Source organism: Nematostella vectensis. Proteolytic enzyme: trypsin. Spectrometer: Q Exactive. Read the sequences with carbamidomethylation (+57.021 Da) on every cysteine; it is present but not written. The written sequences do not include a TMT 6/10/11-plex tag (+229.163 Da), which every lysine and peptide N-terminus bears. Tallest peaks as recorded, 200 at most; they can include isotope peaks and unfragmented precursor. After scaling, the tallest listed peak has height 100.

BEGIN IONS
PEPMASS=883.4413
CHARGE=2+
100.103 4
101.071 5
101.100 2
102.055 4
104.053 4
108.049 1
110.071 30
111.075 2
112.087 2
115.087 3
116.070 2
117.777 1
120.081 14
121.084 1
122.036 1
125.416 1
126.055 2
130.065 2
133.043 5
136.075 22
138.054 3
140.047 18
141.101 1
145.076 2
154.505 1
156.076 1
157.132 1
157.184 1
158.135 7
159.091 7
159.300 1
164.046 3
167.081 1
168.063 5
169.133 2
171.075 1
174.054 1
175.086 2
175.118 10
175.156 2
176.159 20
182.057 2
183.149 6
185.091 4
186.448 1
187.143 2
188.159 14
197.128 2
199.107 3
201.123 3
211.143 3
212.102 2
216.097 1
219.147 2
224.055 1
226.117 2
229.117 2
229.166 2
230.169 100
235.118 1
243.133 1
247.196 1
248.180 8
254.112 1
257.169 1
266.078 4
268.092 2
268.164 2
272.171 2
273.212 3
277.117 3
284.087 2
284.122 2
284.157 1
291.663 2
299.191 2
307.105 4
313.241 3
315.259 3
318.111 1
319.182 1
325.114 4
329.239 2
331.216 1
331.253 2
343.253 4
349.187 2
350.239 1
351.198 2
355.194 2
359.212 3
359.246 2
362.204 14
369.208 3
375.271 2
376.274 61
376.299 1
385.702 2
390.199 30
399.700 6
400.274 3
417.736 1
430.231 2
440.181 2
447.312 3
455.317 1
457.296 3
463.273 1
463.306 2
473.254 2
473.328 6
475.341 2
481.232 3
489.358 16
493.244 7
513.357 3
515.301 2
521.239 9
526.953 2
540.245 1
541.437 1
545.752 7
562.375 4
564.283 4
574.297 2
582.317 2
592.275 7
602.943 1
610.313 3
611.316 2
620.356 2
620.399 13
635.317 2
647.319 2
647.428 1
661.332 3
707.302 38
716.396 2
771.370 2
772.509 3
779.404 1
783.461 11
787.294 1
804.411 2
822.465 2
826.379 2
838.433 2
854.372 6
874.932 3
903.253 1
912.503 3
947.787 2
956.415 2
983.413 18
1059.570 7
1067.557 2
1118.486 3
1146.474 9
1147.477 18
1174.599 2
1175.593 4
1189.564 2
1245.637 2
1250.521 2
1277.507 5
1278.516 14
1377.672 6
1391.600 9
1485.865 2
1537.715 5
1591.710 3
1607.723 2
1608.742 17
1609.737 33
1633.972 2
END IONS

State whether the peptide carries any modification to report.
Negative.

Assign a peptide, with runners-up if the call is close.
CMADFEYMIK
Match confidence: 99%

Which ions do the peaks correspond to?
intact tag: 230.169
y1: 376.274
b4: 707.302
b1: 390.199
imm(Y): 136.075
b6: 983.413
y2: 489.358
imm(F): 120.081
a1: 362.204
y3: 620.399
y4: 783.461
b2: 521.239
b7: 1146.474
y6: 1059.570
a2: 493.244
b3: 592.275
b5: 854.372
imm(C(cam)): 133.043
b8: 1277.507
imm(M): 104.053
imm(E): 102.055
a3: 564.283
y5: 912.503
a7: 1118.486
y8: 1245.637
y7: 1174.599
internal-FEY: 440.181
y1-NH3: 359.246
a5: 826.379
internal-MAD: 318.111
imm(F) M+1: 121.084

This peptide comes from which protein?
C3/C5 convertase (NvBf-2, B9X084), residues 335 to 344; number of other genes with the same peptide: 1.

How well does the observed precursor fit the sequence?
m/z (calc) = 883.4400; error = +1.5 ppm.

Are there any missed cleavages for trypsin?
None were missed.